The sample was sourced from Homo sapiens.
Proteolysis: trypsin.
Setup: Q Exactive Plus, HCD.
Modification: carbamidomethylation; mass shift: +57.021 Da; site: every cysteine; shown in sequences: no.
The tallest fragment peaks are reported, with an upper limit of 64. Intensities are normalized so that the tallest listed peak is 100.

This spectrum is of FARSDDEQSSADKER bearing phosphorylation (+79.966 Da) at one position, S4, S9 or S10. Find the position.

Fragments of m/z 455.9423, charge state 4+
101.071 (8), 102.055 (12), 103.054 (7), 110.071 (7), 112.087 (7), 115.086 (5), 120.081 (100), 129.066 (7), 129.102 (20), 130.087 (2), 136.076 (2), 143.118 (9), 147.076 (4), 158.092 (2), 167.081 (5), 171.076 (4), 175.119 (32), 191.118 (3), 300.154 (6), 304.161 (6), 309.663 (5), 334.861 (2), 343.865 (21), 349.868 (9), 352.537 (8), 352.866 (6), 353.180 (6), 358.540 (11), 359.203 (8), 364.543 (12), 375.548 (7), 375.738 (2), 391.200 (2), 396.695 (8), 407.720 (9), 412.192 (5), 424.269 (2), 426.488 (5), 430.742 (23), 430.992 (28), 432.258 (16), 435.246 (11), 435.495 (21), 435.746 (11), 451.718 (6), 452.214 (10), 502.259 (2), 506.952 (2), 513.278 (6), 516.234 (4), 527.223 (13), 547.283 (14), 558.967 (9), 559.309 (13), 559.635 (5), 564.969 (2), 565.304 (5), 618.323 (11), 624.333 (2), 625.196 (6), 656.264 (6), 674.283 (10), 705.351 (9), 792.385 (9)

On the basis of y(7) 2+ at 396.695 and y(7) at 792.385, the site that fits is S4, not S9. When tested against y(7) 2+ at 396.695, y(6) at 705.351 and y(7) at 792.385, the placement at S4 holds and the placement at S10 does not. With the modification at S4, the peptide reads FARS[Phospho]DDEQSSADKER.

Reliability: confident
Peak identities: 101.07 is imm Q; 102.06 is imm E; 112.09 is imm R-NH3; 120.08 is imm F; 158.09 is y(1)-NH3; 175.12 is y(1); 191.12 is a(2); 304.16 is y(2); 309.66 is y(5) 2+; 353.18 is y(6) 2+; 396.70 is y(7) 2+; 432.26 is y(3); 451.72 is y(8)-H2O 2+; 452.21 is y(8)-NH3 2+; 547.28 is y(4); 618.32 is y(5); 674.28 is b(6)-H3PO4; 705.35 is y(6); 792.39 is y(7)